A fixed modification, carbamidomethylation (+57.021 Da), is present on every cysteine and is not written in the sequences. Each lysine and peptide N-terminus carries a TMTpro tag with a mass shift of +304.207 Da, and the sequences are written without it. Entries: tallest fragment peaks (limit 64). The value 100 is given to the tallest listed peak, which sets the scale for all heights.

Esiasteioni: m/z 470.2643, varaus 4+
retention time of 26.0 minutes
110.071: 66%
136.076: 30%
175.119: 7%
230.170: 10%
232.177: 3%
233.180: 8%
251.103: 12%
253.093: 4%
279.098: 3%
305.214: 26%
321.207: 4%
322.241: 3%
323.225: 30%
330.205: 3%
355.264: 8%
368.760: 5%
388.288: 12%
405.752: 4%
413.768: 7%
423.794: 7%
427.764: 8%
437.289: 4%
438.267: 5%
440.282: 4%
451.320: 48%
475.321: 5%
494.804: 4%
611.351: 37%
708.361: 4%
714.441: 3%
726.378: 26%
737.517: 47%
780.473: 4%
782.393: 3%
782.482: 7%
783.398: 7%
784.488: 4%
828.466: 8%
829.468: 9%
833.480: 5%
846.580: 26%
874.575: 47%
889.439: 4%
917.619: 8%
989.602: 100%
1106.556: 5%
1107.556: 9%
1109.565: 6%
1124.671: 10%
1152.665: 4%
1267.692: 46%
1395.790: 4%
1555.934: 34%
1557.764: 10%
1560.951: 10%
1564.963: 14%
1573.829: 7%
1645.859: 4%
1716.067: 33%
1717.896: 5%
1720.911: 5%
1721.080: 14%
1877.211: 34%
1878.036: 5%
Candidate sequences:
1. KHDYDCK: 0.99
PTMs: only the fixed ones
Molecular formula: C64[13C]21H135N15[15N]6O23S
Mass error: -0.3 ppm
Measured neutral mass: 1877.028 Da
Residues whose order the peaks leave open: none
Ions assigned: 451.320 (y1) | 611.351 (y2) | 726.378 (y3) | 889.439 (y4) | 737.517 (b1) | 874.575 (b2) | 989.602 (b3) | 1152.665 (b4) | 1267.692 (b5) | 708.361 (y3-H2O) | 846.580 (a2) | 1124.671 (a4) | 1878.036 (precursor) | 251.103 (internal DY-CO) | 253.093 (internal HD) | 279.098 (internal DY) | 110.071 (Imm-H) | 136.076 (Imm-Y) | 305.214 (intact tag)

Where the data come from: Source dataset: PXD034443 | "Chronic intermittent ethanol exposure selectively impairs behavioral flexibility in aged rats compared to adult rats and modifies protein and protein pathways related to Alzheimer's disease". Origin (species): Rattus norvegicus. Experimental condition: material: hippocampus; time: aged (70 weeks old at start); tmt mix: ethanol gavage and water gavage rats; fraction: 15. Protein digestion was performed with trypsin. MS/MS acquired on Q Exactive HF.